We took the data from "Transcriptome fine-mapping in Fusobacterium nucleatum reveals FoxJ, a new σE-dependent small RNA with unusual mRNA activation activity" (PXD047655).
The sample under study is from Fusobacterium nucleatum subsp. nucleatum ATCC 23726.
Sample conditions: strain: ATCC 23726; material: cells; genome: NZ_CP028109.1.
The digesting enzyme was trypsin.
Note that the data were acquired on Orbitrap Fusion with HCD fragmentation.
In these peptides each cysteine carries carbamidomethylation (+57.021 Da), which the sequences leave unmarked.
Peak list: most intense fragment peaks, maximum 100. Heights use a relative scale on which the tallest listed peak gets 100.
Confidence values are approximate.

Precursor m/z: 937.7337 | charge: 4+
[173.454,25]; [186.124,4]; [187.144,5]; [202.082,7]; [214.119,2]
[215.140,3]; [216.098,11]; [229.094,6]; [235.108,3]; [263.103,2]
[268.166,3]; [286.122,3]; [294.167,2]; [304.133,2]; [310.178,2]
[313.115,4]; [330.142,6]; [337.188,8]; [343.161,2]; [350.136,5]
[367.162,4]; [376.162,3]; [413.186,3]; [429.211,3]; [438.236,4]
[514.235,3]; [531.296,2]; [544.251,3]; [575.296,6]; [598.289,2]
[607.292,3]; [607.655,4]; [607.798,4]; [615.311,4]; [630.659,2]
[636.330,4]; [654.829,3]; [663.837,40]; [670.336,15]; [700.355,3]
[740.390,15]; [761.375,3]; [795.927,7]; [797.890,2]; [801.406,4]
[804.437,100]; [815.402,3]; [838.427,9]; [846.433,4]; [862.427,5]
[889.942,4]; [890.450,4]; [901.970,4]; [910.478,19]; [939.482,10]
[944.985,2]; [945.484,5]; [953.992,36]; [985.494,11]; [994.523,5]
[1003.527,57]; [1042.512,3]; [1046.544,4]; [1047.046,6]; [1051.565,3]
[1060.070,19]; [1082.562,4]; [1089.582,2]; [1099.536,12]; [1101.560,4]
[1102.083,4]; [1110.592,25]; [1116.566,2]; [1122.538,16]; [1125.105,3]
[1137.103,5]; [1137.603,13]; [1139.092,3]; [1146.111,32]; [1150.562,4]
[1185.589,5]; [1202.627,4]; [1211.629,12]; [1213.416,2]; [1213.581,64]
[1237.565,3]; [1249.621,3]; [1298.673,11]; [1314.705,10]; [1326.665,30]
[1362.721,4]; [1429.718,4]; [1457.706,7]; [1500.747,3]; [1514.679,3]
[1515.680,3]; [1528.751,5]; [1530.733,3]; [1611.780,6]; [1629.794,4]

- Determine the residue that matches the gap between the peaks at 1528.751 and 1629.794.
  Difference 101.043, in line with threonine (T) (residue mass 101.048).

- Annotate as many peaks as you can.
  531.296 y5+ | 1314.705 y12+ | 804.437 y14++ +HR | 910.478 y16++ +PD | 953.992 y17++ +S | 636.330 y17+++ | 1003.527 y18++ +V | 1060.070 y19++ +I | 1110.592 y20++ +T | 1146.111 y21++ +A | 1211.629 y22++ +M | 994.523 y28+++ | 413.186 b4+ | 514.235 b5+ +T | 670.336 b6+ +R | 838.427 b8+ +PA | 985.494 b9+ +F | 1042.512 b10+ +G | 1099.536 b11+ +G | 1213.581 b12+ +N | 607.292 b12++ | 1326.665 b13+ +L | 663.837 b13++ | 1457.706 b14+ +M | 1528.751 b15+ +A | 1629.794 b16+ +T | 815.402 b16++ | 795.927 y14-NH3++ | 901.970 y16-NH3++ | 944.985 y17-H2O++ | 945.484 y17-NH3++ | 1051.565 y19-NH3++ | 1102.083 y20-NH3++ | 1137.103 y21-H2O++ | 1137.603 y21-NH3++ | 1202.627 y22-H2O++ | 598.289 b12-H2O++ | 654.829 b13-H2O++ | 1611.780 b16-H2O+ | 1185.589 a12+ | 1298.673 a13+ | 1429.718 a14+ | 1500.747 a15+ | 187.144 int(TI-CO) | 215.140 int(TI) | 229.094 int(GGN) | 286.122 int(MAT-H2O) | 294.167 int(HR) | 304.133 int(MAT) | 376.162 int(FGGN) | 544.251 int(PAFGGN)

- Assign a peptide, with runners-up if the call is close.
  (pyro)-QLGMTRPAFGGNLMATIVSPDHRPQMATVRPGVMK
Reliability: 99%

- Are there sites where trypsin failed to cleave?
  No, none.

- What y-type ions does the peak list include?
  y5, y12, y14, y16, y17, y18, y19, y20, y21, y22 and y28.

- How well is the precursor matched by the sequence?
  Theory gives m/z 937.7321; the error is then +1.7 ppm.